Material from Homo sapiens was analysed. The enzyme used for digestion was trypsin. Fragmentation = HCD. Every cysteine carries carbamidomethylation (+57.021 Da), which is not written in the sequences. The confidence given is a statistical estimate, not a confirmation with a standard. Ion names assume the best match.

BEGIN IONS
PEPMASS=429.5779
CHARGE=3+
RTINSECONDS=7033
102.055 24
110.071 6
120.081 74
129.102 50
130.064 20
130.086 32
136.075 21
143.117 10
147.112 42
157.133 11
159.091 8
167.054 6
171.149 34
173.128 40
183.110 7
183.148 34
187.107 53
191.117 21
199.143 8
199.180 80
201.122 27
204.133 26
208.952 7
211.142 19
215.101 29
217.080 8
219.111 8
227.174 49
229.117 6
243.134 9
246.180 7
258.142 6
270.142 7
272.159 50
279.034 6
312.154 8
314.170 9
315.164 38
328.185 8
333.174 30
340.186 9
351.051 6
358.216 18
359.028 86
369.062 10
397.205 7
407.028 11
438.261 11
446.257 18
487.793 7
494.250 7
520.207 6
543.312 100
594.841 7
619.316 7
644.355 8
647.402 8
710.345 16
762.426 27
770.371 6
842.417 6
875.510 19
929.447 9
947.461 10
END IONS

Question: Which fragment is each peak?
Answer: 147.112 y1 +K, 204.133 y2 +G, 333.174 y3 +E, 446.257 y4 +I, 543.312 y5 +P, 272.159 y5++, 644.355 y6 +T, 947.461 y9 +SSE, 227.174 b2 +LL, 129.102 y1-H2O, 130.086 y1-NH3, 187.107 y2-NH3, 315.164 y3-H2O, 314.170 y6-NH3++, 842.417 y8-H2O, 929.447 y9-H2O, 199.180 a2, 173.128 internal LS-CO, 183.110 internal LS-H2O, 183.148 internal PI-CO, 201.122 internal LS, 211.142 internal PI, 217.080 internal SE, 243.134 internal IE, 340.186 internal PIE, 397.205 internal PIEG, 102.055 Imm-E

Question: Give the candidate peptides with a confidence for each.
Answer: LLLSSETPIEGK
Assignment confidence: 99%

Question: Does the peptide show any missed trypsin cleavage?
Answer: None present.

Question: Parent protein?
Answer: Adipocyte plasma membrane-associated protein (APMAP, Q9HDC9), residues 184 to 195.

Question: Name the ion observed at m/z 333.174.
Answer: m/z 333.174 is labelled y3, which refers to the last 3 residues (EGK), charge 1+.